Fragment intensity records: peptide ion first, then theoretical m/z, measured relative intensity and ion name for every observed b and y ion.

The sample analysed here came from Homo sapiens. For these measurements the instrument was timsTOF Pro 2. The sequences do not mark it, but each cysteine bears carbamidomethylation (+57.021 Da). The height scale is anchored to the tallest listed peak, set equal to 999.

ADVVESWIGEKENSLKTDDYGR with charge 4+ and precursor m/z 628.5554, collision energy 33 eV
286.14 507 b3
395.20 251 y3
427.70 507 y7²⁺
510.23 425 y4
584.78 164 y10²⁺
625.26 270 y5
649.30 188 y11²⁺
713.35 256 y12²⁺
726.31 565 y6
787.36 164 b7
806.38 565 y14²⁺
854.40 343 y7
862.93 999 y15²⁺
955.97 545 y16²⁺
967.48 193 y8
999.48 584 y17²⁺
1064.00 386 y18²⁺
1297.60 280 y11
1457.69 309 b13
1657.81 43 b15

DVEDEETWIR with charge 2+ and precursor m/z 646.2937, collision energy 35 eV
215.10 433 b2
288.20 561 y2
344.15 547 b3
459.17 370 b4
474.28 771 y3
575.33 643 y4
704.37 401 y5
717.26 283 b6
818.31 182 b7
833.42 410 y6
948.44 999 y7
1077.48 967 y8

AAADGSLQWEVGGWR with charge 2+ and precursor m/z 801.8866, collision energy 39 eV
329.15 470 b4
361.20 45 y2
386.17 396 b5
418.22 242 y3
473.20 321 b6
475.24 999 y4
574.31 450 y5
586.28 613 b7
703.35 831 y6
714.34 430 b8
889.43 702 y7
900.42 188 b9
1017.49 658 y8
1029.46 410 b10
1128.53 183 b11
1130.57 272 y9
1185.55 45 b12
1217.61 406 y10
1274.63 386 y11

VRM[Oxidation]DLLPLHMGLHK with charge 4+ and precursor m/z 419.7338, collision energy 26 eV
466.76 999 y8²⁺
518.24 515 b4
523.30 466 y9²⁺
585.32 406 y5
631.32 539 b5
722.38 327 y6
835.46 460 y7

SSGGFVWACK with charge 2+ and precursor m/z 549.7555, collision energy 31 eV
289.11 510 b4
307.14 703 y2
378.18 827 y3
436.18 565 b5
564.26 861 y4
663.33 586 y5
721.33 510 b7
810.40 723 y6
867.42 544 y7
924.44 999 y8
952.40 282 b9
1011.47 83 y9

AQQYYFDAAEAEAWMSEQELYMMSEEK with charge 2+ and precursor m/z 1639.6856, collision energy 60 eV
492.23 855 y4
754.31 455 y6
916.38 699 b7
917.37 366 y7
1030.46 755 y8
1058.46 999 b9
1187.50 466 b10
1258.54 566 b11
1287.56 100 y10
1416.60 699 y11
1458.62 666 b13

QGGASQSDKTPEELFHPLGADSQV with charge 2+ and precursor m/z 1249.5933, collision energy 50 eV
731.30 320 b8
786.40 999 y8
859.39 151 b9
923.46 64 y9
960.44 610 b10
1639.80 320 y15

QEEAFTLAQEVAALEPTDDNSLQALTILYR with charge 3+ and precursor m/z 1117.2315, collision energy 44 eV
451.27 310 y3
458.19 403 b4
605.26 310 b5
665.40 422 y5
706.30 999 b6
778.48 372 y6
819.39 267 b7
849.52 217 y7
860.45 546 y15²⁺
924.97 447 y16²⁺
977.58 397 y8
1017.03 136 y18²⁺
1018.48 261 b9
1052.55 490 y19²⁺
1147.53 161 b10
1246.59 329 b11
1266.15 527 y23²⁺
1322.70 714 y24²⁺
1388.67 298 b13
1521.79 217 y13